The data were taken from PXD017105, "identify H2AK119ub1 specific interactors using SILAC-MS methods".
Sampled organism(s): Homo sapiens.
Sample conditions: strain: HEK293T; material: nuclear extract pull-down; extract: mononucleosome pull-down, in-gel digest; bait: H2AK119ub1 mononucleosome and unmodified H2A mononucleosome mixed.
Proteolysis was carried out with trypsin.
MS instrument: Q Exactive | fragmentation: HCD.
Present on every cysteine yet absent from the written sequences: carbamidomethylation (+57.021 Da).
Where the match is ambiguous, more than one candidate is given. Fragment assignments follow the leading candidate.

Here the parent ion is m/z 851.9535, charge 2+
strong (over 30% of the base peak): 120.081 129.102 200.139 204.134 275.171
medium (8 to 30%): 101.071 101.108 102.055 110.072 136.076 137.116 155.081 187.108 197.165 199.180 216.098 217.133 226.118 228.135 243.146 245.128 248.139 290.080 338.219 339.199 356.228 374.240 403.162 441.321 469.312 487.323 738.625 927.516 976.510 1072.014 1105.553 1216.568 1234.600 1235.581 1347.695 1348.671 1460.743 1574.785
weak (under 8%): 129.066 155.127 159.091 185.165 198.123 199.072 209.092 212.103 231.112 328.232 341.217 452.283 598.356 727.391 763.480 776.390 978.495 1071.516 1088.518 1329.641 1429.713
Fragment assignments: none
Peptide call: no reliable match